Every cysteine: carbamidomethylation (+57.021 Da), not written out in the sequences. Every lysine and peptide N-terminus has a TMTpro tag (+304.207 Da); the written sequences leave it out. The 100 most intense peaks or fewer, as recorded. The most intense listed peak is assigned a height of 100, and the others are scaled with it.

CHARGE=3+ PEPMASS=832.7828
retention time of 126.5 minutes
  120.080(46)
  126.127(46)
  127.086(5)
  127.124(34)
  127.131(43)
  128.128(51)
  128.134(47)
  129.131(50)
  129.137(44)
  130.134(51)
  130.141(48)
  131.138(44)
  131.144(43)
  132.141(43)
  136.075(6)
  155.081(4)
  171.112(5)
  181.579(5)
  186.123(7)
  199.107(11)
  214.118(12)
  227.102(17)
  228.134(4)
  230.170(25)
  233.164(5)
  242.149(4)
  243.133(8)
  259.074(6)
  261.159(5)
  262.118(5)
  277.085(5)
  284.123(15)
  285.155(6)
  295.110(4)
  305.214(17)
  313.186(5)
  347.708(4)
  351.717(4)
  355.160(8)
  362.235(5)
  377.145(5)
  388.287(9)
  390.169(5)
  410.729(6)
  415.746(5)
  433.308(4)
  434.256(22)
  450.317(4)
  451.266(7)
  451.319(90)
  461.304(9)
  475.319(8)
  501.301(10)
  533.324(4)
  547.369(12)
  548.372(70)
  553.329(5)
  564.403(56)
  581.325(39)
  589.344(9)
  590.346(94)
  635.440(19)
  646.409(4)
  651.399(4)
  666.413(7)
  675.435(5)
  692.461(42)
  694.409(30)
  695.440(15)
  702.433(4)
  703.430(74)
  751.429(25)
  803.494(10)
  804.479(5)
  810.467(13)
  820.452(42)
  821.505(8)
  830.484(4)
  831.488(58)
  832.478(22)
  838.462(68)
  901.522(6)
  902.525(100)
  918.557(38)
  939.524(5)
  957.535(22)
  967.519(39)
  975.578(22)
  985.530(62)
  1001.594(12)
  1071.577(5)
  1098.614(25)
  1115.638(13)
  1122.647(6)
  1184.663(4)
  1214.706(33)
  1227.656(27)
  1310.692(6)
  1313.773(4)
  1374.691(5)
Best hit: EFIGSFLEM[+15.9949]FGPEGALK
Assignment confidence: confident
Calculated monoisotopic mass: 2495.3267 Da | Protein match: Choline-phosphate cytidylyltransferase A (Pcyt1a, P49586) | Organism: Mus musculus | Measured neutral mass: 2495.327 Da | Order not shown by the fragments: none
Interpreted peaks:
m/z 120.080: imm F
m/z 126.127: tag reporter
m/z 127.086: int GP-CO
m/z 127.124: tag reporter
m/z 127.131: tag reporter
m/z 128.128: tag reporter
m/z 128.134: tag reporter
m/z 129.131: tag reporter
m/z 129.137: tag reporter
m/z 130.134: tag reporter
m/z 130.141: tag reporter
m/z 131.138: tag reporter
m/z 131.144: tag reporter
m/z 132.141: tag reporter
m/z 155.081: int GP
m/z 171.112: int IG
m/z 199.107: int PE-CO
m/z 227.102: int PE
m/z 233.164: int FI-CO
m/z 242.149: int GAL
m/z 243.133: int LE
m/z 259.074: int EM[+15.9949]-H2O
m/z 261.159: int FI
m/z 277.085: int EM[+15.9949]
m/z 284.123: int GPE
m/z 295.110: int M[+15.9949]F
m/z 305.214: tag ion
m/z 355.160: int PEGA
m/z 390.169: int LEM[+15.9949]
m/z 433.308: y1-H2O
m/z 434.256: b1
m/z 451.266: y6-NH3++
m/z 451.319: y1
m/z 553.329: a2
m/z 564.403: y2
m/z 581.325: b2
m/z 635.440: y3
m/z 666.413: a3
m/z 675.435: y4-NH3
m/z 692.461: y4
m/z 694.409: b3
m/z 751.429: b4
m/z 803.494: y5-H2O
m/z 804.479: y5-NH3
m/z 810.467: a5
m/z 820.452: b5-H2O
m/z 821.505: y5
m/z 838.462: b5
m/z 901.522: y6-NH3
m/z 918.557: y6
m/z 957.535: a6
m/z 967.519: b6-H2O
m/z 975.578: y7
m/z 985.530: b6
m/z 1098.614: b7
m/z 1122.647: y8
m/z 1227.656: b8
m/z 1310.692: b9-CH4SO
m/z 1374.691: b9

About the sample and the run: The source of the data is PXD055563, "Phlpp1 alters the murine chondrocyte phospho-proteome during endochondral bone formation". The sample is from Mus musculus. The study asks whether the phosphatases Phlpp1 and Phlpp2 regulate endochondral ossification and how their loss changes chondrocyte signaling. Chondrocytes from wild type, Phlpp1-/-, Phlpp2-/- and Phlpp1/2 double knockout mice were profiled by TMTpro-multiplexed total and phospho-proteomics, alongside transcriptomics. Sample details: material: chondrocytes; extract: total protein (unenriched); fraction: 03. Proteins were digested with trypsin. For these measurements the instrument was Orbitrap Fusion Lumos.